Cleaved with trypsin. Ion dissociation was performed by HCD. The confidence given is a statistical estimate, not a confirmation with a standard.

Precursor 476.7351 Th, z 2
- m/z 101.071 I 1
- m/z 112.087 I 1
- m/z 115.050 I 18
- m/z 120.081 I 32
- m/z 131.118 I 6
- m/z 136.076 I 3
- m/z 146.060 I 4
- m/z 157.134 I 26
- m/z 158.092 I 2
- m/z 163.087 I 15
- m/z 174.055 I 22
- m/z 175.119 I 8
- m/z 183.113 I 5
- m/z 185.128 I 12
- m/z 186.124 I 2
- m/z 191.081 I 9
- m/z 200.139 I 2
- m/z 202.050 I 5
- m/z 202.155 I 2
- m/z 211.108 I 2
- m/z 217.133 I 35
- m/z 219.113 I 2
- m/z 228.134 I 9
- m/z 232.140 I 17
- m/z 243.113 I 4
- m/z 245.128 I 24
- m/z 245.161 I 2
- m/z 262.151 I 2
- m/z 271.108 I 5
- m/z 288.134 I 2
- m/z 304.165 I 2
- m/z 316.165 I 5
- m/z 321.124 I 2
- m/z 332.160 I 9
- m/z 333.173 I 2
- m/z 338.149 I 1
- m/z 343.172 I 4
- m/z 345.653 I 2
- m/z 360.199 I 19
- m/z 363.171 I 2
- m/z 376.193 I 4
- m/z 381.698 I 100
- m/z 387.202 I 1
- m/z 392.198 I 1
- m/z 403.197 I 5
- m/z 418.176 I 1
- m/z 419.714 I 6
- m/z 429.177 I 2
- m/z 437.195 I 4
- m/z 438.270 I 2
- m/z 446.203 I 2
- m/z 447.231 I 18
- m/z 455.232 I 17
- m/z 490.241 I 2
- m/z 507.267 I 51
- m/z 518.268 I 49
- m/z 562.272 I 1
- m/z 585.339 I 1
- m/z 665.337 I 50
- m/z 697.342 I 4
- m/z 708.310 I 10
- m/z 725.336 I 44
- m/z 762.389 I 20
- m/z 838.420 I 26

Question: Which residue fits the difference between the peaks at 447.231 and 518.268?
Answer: The gap amounts to 71.037; the matching residue is alanine (A) at residue mass 71.037.

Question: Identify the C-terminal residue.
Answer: Arginine (R)

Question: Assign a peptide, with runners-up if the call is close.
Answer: {"(carb)-FPFAANSR": "very strong"}

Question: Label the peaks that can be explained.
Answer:
  112.087 imm R-NH3
  120.081 imm F
  158.092 y1-NH3
  163.087 a1
  175.119 y1
  191.081 b1
  217.133 PF-CO internal
  219.113 FA internal
  245.128 PF internal
  262.151 y2
  288.134 b2
  316.165 PFA internal
  333.173 y6(2+)
  376.193 y3
  381.698 y7(2+)
  387.202 PFAA internal
  447.231 y4
  518.268 y5
  665.337 y6
  762.389 y7

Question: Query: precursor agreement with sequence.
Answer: Since the calculated m/z is 476.7354, the error works out to -0.6 ppm.

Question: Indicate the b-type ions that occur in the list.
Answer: b1 and b2.

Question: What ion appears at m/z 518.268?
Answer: The peak at m/z 518.268 comes from y5, that is, the last 5 residues (AANSR), charge 1+.

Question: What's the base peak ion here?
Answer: Peak at m/z 381.698, assigned y7(2+): the last 7 residues (PFAANSR), charge 2+.